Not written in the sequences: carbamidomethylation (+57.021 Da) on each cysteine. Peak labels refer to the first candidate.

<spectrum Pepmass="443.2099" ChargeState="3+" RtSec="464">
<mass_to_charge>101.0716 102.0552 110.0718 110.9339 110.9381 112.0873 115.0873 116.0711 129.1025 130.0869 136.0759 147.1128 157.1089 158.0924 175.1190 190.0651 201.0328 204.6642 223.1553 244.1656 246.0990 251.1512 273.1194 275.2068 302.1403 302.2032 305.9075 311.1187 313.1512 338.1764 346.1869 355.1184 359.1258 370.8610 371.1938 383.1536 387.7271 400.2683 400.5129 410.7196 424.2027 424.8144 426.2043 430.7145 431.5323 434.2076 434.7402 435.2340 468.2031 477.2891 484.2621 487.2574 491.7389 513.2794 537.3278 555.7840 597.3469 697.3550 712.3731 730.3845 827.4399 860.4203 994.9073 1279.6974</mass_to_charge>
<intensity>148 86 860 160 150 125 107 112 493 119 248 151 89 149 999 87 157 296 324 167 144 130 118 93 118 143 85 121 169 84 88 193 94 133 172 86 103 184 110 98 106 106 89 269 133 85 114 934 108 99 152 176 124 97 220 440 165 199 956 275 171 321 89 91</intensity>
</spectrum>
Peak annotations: y1 +K (147.1128); y2 +P (244.1656); y3 +R (400.2683); y4 +H (537.3278); y5 +C (697.3550); y6 +Y (860.4203); y6²⁺ (430.7145); y7²⁺ +I (487.2574); y8²⁺ +H (555.7840); y8³⁺ (370.8610); y9³⁺ +C (424.2027); b3 +GCH (355.1184); b4 +I (468.2031); y1-H2O (129.1025); y1-NH3 (130.0869); a2 (190.0651); H immonium (110.0718); R-NH3 immonium (112.0873); Y immonium (136.0759); y8³⁺ 13C (371.1938)
Candidate peptides:
* GCHIYCHRPK	0.99
Modifications: only the fixed ones
Share of listed intensity explained: 37%
Bonds covered: 9 of 9
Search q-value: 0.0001
Protein's organism: Homo sapiens
Precursor neutral mass: 1326.608 Da
Order not shown by the fragments: none

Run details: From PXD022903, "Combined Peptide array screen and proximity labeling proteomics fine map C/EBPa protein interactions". Species of origin: Homo sapiens. Experimental condition: strain: NB4; material: cells; genotype: BirA* ligase only (control); extract: neutravidin pulldown of biotinylated proteins; method: BioID, label-free DDA, Q Exactive HF-X. Proteolysis was carried out with trypsin. The experiment used HCD for fragmentation.